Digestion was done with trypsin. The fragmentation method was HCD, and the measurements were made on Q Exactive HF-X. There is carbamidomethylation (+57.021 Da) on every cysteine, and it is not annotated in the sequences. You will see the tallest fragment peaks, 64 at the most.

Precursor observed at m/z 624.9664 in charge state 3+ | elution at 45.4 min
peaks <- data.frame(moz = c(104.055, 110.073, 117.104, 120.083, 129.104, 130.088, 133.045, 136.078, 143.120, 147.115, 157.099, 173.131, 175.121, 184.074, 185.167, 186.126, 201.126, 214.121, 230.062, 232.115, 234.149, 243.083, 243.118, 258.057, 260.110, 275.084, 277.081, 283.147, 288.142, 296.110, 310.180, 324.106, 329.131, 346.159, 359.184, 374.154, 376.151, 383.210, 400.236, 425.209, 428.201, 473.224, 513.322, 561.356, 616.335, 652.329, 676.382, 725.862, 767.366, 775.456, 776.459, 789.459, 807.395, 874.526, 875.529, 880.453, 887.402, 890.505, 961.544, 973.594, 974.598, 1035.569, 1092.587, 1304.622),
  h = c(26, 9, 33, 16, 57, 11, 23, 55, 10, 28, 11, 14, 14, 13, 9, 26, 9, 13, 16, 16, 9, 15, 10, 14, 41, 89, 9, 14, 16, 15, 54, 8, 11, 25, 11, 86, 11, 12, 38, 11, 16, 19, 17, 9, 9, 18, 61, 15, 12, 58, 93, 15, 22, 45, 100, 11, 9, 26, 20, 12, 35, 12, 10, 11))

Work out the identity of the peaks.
[(147.115, "y(1) +K"), (310.180, "y(2) +Y"), (425.209, "y(3) +D"), (767.366, "y(6) +DNI"), (880.453, "y(7) +I"), (725.862, "y(12)^2+"), (807.395, "y(13)^2+ +Y"), (887.402, "y(14)^2+ +C"), (260.110, "b(2) +VC"), (129.104, "y(1)-H2O"), (130.088, "y(1)-NH3"), (232.115, "a(2)"), (110.073, "imm H"), (120.083, "imm F"), (133.045, "imm C(cam)"), (136.078, "imm Y")]

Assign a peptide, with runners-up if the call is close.
VCYFTANHIDNIDYK (almost certain, 99%)

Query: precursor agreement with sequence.
The theoretical value, m/z 624.9577, yields a relative error of +13.9 ppm.

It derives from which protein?
Small ribosomal subunit protein bS18 (rpsR, A0AAW9K6A3, Carnobacterium maltaromaticum), residues 14 to 28.

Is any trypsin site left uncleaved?
Zero.